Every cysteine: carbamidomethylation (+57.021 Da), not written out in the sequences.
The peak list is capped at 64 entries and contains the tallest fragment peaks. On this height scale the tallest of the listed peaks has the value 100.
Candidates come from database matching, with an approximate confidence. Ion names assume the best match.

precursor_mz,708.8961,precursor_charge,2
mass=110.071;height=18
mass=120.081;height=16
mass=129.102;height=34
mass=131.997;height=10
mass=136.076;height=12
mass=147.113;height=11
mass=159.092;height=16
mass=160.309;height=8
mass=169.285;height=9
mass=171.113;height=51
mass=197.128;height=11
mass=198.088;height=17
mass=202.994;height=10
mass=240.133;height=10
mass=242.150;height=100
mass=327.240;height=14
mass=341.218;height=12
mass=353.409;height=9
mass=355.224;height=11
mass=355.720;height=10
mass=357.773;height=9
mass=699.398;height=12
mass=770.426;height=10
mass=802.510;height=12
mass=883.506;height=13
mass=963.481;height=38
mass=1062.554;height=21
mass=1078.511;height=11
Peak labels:
ion	m/z
y1	147.113
y8	963.481
y9	1062.554
b2	171.113
b3	242.150
y1-H2O	129.102
int. GAIV	341.218
imm F	120.081
Best hit: LGAIVFQNANELK
Assignment confidence: 90%
Modified residues: none
Calculated mass: 1415.7773 Da
Error: +0.3 ppm
Matched intensity: 55%
Backbone bonds with an ion: 5 of 12
Protein match: Dephospho-CoA kinase (coaE, Q9ZL12)
Location: 68-80
Taxon: Helicobacter pylori
Precursor neutral mass: 1415.778 Da

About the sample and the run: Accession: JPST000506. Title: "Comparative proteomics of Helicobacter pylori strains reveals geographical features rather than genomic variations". Recorded for this sample: organism: Helicobacter pylori. Enzyme used for proteolysis: trypsin.